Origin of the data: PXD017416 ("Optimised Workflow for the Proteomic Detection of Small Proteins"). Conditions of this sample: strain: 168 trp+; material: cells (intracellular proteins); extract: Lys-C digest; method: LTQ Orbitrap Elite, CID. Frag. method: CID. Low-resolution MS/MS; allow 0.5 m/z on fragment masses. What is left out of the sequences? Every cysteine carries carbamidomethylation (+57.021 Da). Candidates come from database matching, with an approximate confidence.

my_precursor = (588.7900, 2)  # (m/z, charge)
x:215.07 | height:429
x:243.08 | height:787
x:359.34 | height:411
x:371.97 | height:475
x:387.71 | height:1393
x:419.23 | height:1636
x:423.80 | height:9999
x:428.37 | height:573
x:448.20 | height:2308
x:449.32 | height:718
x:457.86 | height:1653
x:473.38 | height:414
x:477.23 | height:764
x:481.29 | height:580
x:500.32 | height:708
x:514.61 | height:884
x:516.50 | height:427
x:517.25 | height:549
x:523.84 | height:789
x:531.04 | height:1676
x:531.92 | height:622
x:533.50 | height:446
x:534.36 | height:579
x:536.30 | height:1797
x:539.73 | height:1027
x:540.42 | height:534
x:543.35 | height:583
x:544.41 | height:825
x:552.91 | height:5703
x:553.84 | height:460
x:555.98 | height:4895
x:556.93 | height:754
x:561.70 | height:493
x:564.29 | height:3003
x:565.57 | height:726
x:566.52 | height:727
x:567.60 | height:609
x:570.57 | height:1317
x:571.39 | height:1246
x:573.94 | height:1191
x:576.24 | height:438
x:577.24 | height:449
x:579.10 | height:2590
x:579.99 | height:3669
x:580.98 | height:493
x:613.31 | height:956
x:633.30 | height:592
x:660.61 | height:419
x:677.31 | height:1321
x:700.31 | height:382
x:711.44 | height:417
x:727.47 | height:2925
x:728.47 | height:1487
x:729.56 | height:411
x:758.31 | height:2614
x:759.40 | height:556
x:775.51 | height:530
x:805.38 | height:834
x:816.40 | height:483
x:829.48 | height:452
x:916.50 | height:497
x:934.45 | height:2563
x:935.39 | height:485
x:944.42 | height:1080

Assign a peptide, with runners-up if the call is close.
LEEQISSENK [very high, 99%]

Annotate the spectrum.
215.07 is a2+; 243.08 is b2+; 477.23 is y4+; 500.32 is b4+; 564.29 is y5+; 579.99 is precursor-H2O++; 613.31 is b5+; 677.31 is y6+; 700.31 is b6+; 805.38 is y7+; 934.45 is y8+; 935.39 is y8+ isotope

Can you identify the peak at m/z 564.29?
The signal at m/z 564.29 is annotated y5+: the last 5 residues (SSENK), charge 1+.

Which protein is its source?
Cell division protein FtsL (ftsL, Q07867), residues 69 to 78.